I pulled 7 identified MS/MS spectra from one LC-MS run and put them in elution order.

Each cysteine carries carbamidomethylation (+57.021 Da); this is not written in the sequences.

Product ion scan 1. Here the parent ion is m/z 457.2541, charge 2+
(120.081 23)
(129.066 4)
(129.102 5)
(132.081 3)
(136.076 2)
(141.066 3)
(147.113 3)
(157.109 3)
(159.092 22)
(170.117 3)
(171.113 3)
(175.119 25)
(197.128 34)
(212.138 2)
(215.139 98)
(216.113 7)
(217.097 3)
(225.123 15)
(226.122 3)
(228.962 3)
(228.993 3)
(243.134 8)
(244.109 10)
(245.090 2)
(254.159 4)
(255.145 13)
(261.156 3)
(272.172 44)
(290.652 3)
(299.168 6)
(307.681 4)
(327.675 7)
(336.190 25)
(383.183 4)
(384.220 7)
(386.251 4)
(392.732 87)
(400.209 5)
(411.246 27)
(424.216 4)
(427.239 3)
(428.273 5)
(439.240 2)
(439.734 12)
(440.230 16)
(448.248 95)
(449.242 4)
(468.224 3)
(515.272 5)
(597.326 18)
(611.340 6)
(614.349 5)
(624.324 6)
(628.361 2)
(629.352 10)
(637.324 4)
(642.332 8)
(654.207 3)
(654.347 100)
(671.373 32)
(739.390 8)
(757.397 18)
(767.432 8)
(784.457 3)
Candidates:
#1 ELGWRPR, firm, 99%
Observed mass: 912.494 Da
Fragment matches:
(120.081 23) = ?
(129.066 4) = ?
(129.102 5) = ?
(132.081 3) = ?
(136.076 2) = ?
(141.066 3) = ?
(147.113 3) = ?
(157.109 3) = y1-H2O
(159.092 22) = immonium W
(170.117 3) = ?
(171.113 3) = int(LG)
(175.119 25) = y1
(197.128 34) = ?
(212.138 2) = ?
(215.139 98) = a2
(216.113 7) = int(GW-CO)
(217.097 3) = ?
(225.123 15) = b2-H2O
(226.122 3) = ?
(228.962 3) = ?
(228.993 3) = ?
(243.134 8) = b2
(244.109 10) = int(GW)
(245.090 2) = ?
(254.159 4) = y2-H2O
(255.145 13) = y2-NH3
(261.156 3) = ?
(272.172 44) = y2
(290.652 3) = ?
(299.168 6) = y4-NH3^2
(307.681 4) = y4^2
(327.675 7) = y5-NH3^2
(336.190 25) = y5^2
(383.183 4) = ?
(384.220 7) = y6-NH3^2
(386.251 4) = ?
(392.732 87) = y6^2
(400.209 5) = int(GWR)
(411.246 27) = y3-NH3
(424.216 4) = ?
(427.239 3) = ?
(428.273 5) = y3
(439.240 2) = ?
(439.734 12) = ?
(440.230 16) = ?
(448.248 95) = prec-H2O^2
(449.242 4) = ?
(468.224 3) = b4-H2O
(515.272 5) = ?
(597.326 18) = y4-NH3
(611.340 6) = ?
(614.349 5) = y4
(624.324 6) = b5-H2O
(628.361 2) = ?
(629.352 10) = ?
(637.324 4) = ?
(642.332 8) = b5
(654.207 3) = ?
(654.347 100) = y5-NH3
(671.373 32) = y5
(739.390 8) = b6
(757.397 18) = ?
(767.432 8) = y6-NH3
(784.457 3) = y6

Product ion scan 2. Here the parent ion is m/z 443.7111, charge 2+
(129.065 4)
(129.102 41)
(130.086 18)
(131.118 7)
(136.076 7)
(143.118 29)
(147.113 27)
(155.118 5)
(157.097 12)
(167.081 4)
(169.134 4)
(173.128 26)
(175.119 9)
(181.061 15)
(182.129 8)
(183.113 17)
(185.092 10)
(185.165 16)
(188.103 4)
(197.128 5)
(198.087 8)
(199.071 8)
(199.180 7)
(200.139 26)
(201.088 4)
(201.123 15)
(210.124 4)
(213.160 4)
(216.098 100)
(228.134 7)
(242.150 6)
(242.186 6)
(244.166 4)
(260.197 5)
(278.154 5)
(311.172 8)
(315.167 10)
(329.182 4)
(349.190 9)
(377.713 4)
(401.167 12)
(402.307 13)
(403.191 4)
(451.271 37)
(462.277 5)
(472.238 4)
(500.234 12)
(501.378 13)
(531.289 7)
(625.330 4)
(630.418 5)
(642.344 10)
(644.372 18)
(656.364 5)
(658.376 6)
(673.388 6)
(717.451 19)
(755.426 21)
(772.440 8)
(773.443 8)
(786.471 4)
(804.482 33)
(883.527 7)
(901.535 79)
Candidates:
#1 M(ox)NYIAMK, good, 90%
Observed mass: 885.408 Da
Fragment matches:
(129.065 4) = ?
(129.102 41) = y1-H2O
(130.086 18) = y1-NH3
(131.118 7) = ?
(136.076 7) = immonium Y
(143.118 29) = ?
(147.113 27) = y1
(155.118 5) = ?
(157.097 12) = ?
(167.081 4) = ?
(169.134 4) = ?
(173.128 26) = ?
(175.119 9) = ?
(181.061 15) = ?
(182.129 8) = ?
(183.113 17) = ?
(185.092 10) = ?
(185.165 16) = ?
(188.103 4) = ?
(197.128 5) = ?
(198.087 8) = b2-CH4SO
(199.071 8) = ?
(199.180 7) = ?
(200.139 26) = ?
(201.088 4) = ?
(201.123 15) = ?
(210.124 4) = ?
(213.160 4) = ?
(216.098 100) = ?
(228.134 7) = ?
(242.150 6) = ?
(242.186 6) = ?
(244.166 4) = ?
(260.197 5) = ?
(278.154 5) = y2
(311.172 8) = ?
(315.167 10) = ?
(329.182 4) = ?
(349.190 9) = y3
(377.713 4) = ?
(401.167 12) = ?
(402.307 13) = ?
(403.191 4) = ?
(451.271 37) = ?
(462.277 5) = y4
(472.238 4) = ?
(500.234 12) = ?
(501.378 13) = ?
(531.289 7) = ?
(625.330 4) = ?
(630.418 5) = ?
(642.344 10) = ?
(644.372 18) = ?
(656.364 5) = ?
(658.376 6) = ?
(673.388 6) = ?
(717.451 19) = ?
(755.426 21) = ?
(772.440 8) = ?
(773.443 8) = ?
(786.471 4) = ?
(804.482 33) = ?
(883.527 7) = ?
(901.535 79) = ?

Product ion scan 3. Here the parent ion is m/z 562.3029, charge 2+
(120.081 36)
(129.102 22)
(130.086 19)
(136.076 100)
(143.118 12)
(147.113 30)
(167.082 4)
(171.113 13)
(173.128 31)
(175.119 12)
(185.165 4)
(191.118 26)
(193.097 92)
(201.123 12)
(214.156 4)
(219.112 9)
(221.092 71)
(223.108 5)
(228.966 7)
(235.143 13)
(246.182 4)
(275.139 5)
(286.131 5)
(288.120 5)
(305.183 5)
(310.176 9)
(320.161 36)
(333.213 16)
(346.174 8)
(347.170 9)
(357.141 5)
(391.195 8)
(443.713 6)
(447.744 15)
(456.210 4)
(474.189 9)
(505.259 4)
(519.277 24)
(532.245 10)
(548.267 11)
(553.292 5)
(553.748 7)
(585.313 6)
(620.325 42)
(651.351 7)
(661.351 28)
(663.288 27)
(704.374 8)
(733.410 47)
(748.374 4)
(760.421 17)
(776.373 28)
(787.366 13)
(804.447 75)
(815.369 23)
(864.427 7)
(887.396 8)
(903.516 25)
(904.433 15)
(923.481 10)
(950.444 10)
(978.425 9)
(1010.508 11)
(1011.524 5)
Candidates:
#1 LSYVLNESAK, firm, 99%
Observed mass: 1122.591 Da
Fragment matches:
(120.081 36) = ?
(129.102 22) = y1-H2O
(130.086 19) = y1-NH3
(136.076 100) = immonium Y
(143.118 12) = ?
(147.113 30) = y1
(167.082 4) = ?
(171.113 13) = ?
(173.128 31) = a2
(175.119 12) = ?
(185.165 4) = ?
(191.118 26) = ?
(193.097 92) = ?
(201.123 12) = b2
(214.156 4) = ?
(219.112 9) = ?
(221.092 71) = ?
(223.108 5) = ?
(228.966 7) = ?
(235.143 13) = ?
(246.182 4) = ?
(275.139 5) = ?
(286.131 5) = ?
(288.120 5) = int(ESA)
(305.183 5) = y3
(310.176 9) = ?
(320.161 36) = ?
(333.213 16) = ?
(346.174 8) = b3-H2O
(347.170 9) = ?
(357.141 5) = ?
(391.195 8) = ?
(443.713 6) = ?
(447.744 15) = ?
(456.210 4) = ?
(474.189 9) = ?
(505.259 4) = ?
(519.277 24) = ?
(532.245 10) = ?
(548.267 11) = y5
(553.292 5) = prec-H2O^2
(553.748 7) = ?
(585.313 6) = ?
(620.325 42) = ?
(651.351 7) = ?
(661.351 28) = y6
(663.288 27) = ?
(704.374 8) = ?
(733.410 47) = ?
(748.374 4) = ?
(760.421 17) = y7
(776.373 28) = ?
(787.366 13) = ?
(804.447 75) = ?
(815.369 23) = ?
(864.427 7) = ?
(887.396 8) = ?
(903.516 25) = ?
(904.433 15) = ?
(923.481 10) = y8
(950.444 10) = ?
(978.425 9) = ?
(1010.508 11) = y9
(1011.524 5) = ?
Probable co-eluting peptide: AFQLMNNER (2+), giving y1 175.12, b2 219.11, b3 347.17, y4 532.25, y5 663.29, y6 776.37, y7 904.43

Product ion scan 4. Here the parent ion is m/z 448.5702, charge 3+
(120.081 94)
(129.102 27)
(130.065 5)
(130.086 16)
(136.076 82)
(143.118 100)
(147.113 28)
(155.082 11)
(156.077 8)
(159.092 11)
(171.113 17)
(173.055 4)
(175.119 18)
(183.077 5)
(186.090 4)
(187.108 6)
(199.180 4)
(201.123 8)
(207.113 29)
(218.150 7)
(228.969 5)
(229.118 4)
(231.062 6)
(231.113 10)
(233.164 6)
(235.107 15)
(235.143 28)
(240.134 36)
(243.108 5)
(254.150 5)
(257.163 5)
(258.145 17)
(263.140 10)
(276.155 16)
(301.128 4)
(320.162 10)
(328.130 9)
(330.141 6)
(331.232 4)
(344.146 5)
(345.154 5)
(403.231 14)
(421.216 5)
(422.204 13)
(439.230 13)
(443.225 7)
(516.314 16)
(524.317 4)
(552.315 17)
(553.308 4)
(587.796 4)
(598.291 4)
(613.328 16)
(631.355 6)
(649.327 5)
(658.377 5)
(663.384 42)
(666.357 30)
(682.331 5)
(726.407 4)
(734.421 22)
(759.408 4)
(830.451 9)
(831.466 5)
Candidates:
#1 GIDEVAQHYLAK, firm, 99%
Observed mass: 1342.689 Da
Fragment matches:
(120.081 94) = ?
(129.102 27) = y1-H2O
(130.065 5) = ?
(130.086 16) = y1-NH3
(136.076 82) = immonium Y
(143.118 100) = a2
(147.113 28) = y1
(155.082 11) = ?
(156.077 8) = ?
(159.092 11) = ?
(171.113 17) = b2
(173.055 4) = ?
(175.119 18) = ?
(183.077 5) = ?
(186.090 4) = ?
(187.108 6) = ?
(199.180 4) = ?
(201.123 8) = y2-NH3
(207.113 29) = ?
(218.150 7) = y2
(228.969 5) = ?
(229.118 4) = ?
(231.062 6) = ?
(231.113 10) = ?
(233.164 6) = ?
(235.107 15) = ?
(235.143 28) = ?
(240.134 36) = ?
(243.108 5) = ?
(254.150 5) = ?
(257.163 5) = ?
(258.145 17) = a3
(263.140 10) = ?
(276.155 16) = ?
(301.128 4) = ?
(320.162 10) = ?
(328.130 9) = ?
(330.141 6) = ?
(331.232 4) = y3
(344.146 5) = int(DEV)
(345.154 5) = ?
(403.231 14) = ?
(421.216 5) = ?
(422.204 13) = ?
(439.230 13) = ?
(443.225 7) = ?
(516.314 16) = ?
(524.317 4) = ?
(552.315 17) = ?
(553.308 4) = ?
(587.796 4) = ?
(598.291 4) = ?
(613.328 16) = ?
(631.355 6) = y5
(649.327 5) = ?
(658.377 5) = ?
(663.384 42) = ?
(666.357 30) = ?
(682.331 5) = ?
(726.407 4) = ?
(734.421 22) = ?
(759.408 4) = y6
(830.451 9) = y7
(831.466 5) = ?
Probable co-eluting peptide: YAFLLDR (2+), giving y1 175.12, b2 235.11, y3 403.23, y4 516.31, y5 663.38, y6 734.42

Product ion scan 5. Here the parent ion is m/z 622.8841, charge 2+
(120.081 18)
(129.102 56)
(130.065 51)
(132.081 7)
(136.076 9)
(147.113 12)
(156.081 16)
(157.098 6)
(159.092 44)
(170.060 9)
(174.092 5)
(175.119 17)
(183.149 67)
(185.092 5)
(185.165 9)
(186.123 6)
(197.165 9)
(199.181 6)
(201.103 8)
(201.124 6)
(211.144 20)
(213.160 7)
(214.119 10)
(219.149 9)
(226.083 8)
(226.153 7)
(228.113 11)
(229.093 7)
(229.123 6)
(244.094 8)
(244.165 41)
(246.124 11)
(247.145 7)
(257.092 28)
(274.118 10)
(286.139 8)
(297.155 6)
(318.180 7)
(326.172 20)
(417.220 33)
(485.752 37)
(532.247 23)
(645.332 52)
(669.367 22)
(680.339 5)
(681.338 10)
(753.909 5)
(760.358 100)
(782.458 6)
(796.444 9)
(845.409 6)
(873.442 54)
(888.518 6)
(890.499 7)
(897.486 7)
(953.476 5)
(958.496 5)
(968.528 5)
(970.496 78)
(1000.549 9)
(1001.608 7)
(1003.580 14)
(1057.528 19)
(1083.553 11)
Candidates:
#1 KILEFLSGIPK, good, 90%
Observed mass: 1243.754 Da
Fragment matches:
(120.081 18) = immonium F
(129.102 56) = y1-H2O
(130.065 51) = ?
(132.081 7) = ?
(136.076 9) = ?
(147.113 12) = y1
(156.081 16) = ?
(157.098 6) = ?
(159.092 44) = ?
(170.060 9) = ?
(174.092 5) = ?
(175.119 17) = ?
(183.149 67) = ?
(185.092 5) = ?
(185.165 9) = ?
(186.123 6) = ?
(197.165 9) = ?
(199.181 6) = ?
(201.103 8) = ?
(201.124 6) = ?
(211.144 20) = ?
(213.160 7) = ?
(214.119 10) = ?
(219.149 9) = ?
(226.083 8) = ?
(226.153 7) = y2-H2O
(228.113 11) = ?
(229.093 7) = ?
(229.123 6) = ?
(244.094 8) = ?
(244.165 41) = y2
(246.124 11) = ?
(247.145 7) = ?
(257.092 28) = ?
(274.118 10) = ?
(286.139 8) = ?
(297.155 6) = ?
(318.180 7) = ?
(326.172 20) = ?
(417.220 33) = ?
(485.752 37) = ?
(532.247 23) = ?
(645.332 52) = ?
(669.367 22) = ?
(680.339 5) = ?
(681.338 10) = ?
(753.909 5) = ?
(760.358 100) = ?
(782.458 6) = ?
(796.444 9) = ?
(845.409 6) = ?
(873.442 54) = ?
(888.518 6) = b8
(890.499 7) = y8
(897.486 7) = ?
(953.476 5) = ?
(958.496 5) = ?
(968.528 5) = ?
(970.496 78) = ?
(1000.549 9) = ?
(1001.608 7) = b9
(1003.580 14) = y9
(1057.528 19) = ?
(1083.553 11) = ?

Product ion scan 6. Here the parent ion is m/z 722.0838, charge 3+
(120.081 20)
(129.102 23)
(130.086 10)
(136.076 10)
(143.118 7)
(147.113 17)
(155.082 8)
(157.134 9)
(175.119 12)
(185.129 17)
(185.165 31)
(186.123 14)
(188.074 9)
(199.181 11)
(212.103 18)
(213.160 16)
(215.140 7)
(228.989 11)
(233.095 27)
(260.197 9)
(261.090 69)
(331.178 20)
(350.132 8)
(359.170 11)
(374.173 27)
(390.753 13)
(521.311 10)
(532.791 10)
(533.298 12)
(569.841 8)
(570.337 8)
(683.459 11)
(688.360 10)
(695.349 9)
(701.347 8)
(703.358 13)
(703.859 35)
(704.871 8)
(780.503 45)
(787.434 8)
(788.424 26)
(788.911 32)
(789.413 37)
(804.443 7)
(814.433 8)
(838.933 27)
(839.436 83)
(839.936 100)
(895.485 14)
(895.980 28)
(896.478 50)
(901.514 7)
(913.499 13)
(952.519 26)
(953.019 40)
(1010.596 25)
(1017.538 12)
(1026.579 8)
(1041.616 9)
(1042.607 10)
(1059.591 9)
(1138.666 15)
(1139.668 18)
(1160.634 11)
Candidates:
#1 IVLNDKTEIPGGFPPNIVLK, good, 90%
Observed mass: 2163.230 Da
Fragment matches:
(120.081 20) = immonium F
(129.102 23) = y1-H2O
(130.086 10) = y1-NH3
(136.076 10) = ?
(143.118 7) = ?
(147.113 17) = y1
(155.082 8) = ?
(157.134 9) = ?
(175.119 12) = ?
(185.129 17) = ?
(185.165 31) = a2
(186.123 14) = ?
(188.074 9) = ?
(199.181 11) = ?
(212.103 18) = int(PGG)
(213.160 16) = b2
(215.140 7) = ?
(228.989 11) = ?
(233.095 27) = ?
(260.197 9) = y2
(261.090 69) = ?
(331.178 20) = ?
(350.132 8) = ?
(359.170 11) = int(PGGF)
(374.173 27) = ?
(390.753 13) = y7^2
(521.311 10) = y10^2
(532.791 10) = ?
(533.298 12) = ?
(569.841 8) = y11^2
(570.337 8) = y11^2 M+1
(683.459 11) = ?
(688.360 10) = ?
(695.349 9) = ?
(701.347 8) = ?
(703.358 13) = ?
(703.859 35) = ?
(704.871 8) = ?
(780.503 45) = y7
(787.434 8) = ?
(788.424 26) = ?
(788.911 32) = ?
(789.413 37) = ?
(804.443 7) = ?
(814.433 8) = ?
(838.933 27) = ?
(839.436 83) = ?
(839.936 100) = ?
(895.485 14) = b8-H2O
(895.980 28) = ?
(896.478 50) = b8-NH3
(901.514 7) = ?
(913.499 13) = b8
(952.519 26) = ?
(953.019 40) = b18^2
(1010.596 25) = ?
(1017.538 12) = ?
(1026.579 8) = b9
(1041.616 9) = y10
(1042.607 10) = ?
(1059.591 9) = ?
(1138.666 15) = y11
(1139.668 18) = y11 M+1
(1160.634 11) = ?

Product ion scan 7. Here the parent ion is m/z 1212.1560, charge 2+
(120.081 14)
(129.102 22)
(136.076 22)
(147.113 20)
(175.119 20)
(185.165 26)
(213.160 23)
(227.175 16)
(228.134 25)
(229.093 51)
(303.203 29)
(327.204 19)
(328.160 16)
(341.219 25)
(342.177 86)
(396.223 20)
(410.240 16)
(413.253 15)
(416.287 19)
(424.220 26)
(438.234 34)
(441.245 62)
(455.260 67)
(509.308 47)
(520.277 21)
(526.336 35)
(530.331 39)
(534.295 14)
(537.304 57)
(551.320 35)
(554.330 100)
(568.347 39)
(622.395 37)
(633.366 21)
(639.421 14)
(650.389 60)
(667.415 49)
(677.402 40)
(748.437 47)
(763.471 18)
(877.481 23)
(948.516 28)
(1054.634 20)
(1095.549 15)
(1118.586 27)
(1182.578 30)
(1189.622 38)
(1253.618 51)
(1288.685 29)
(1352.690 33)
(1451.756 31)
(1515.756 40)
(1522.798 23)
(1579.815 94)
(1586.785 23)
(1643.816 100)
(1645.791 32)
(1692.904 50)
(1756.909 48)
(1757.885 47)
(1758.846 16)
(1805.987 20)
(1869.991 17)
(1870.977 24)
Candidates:
#1 LVNNLLIGAYVASM(ox)AEAFNLGVK, firm, 99%
Observed mass: 2422.297 Da
Fragment matches:
(120.081 14) = immonium F
(129.102 22) = y1-H2O
(136.076 22) = immonium Y
(147.113 20) = y1
(175.119 20) = ?
(185.165 26) = a2
(213.160 23) = b2
(227.175 16) = int(LL)
(228.134 25) = int(NL)
(229.093 51) = int(NN)
(303.203 29) = y3
(327.204 19) = b3
(328.160 16) = int(VNN)
(341.219 25) = int(NLL)
(342.177 86) = int(NNL)
(396.223 20) = ?
(410.240 16) = ?
(413.253 15) = a4
(416.287 19) = y4
(424.220 26) = b4-NH3
(438.234 34) = ?
(441.245 62) = b4
(455.260 67) = int(NNLL)
(509.308 47) = ?
(520.277 21) = ?
(526.336 35) = a5
(530.331 39) = y5
(534.295 14) = ?
(537.304 57) = b5-NH3
(551.320 35) = ?
(554.330 100) = b5
(568.347 39) = ?
(622.395 37) = ?
(633.366 21) = ?
(639.421 14) = a6
(650.389 60) = b6-NH3
(667.415 49) = b6
(677.402 40) = y6
(748.437 47) = y7
(763.471 18) = b7-NH3
(877.481 23) = y8
(948.516 28) = y9
(1054.634 20) = ?
(1095.549 15) = y10
(1118.586 27) = y11-CH4SO
(1182.578 30) = y11
(1189.622 38) = y12-CH4SO
(1253.618 51) = y12
(1288.685 29) = y13-CH4SO
(1352.690 33) = y13
(1451.756 31) = y14-CH4SO
(1515.756 40) = y14
(1522.798 23) = y15-CH4SO
(1579.815 94) = y16-CH4SO
(1586.785 23) = y15
(1643.816 100) = y16
(1645.791 32) = ?
(1692.904 50) = y17-CH4SO
(1756.909 48) = y17
(1757.885 47) = ?
(1758.846 16) = ?
(1805.987 20) = y18-CH4SO
(1869.991 17) = y18
(1870.977 24) = ?

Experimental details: Conditions of this sample: organism: Metallosphaera javensis; material: whole cells; treatment: none (host monoculture). Digestion protease: trypsin. Instrument: Orbitrap Exploris 480; fragmentation: HCD.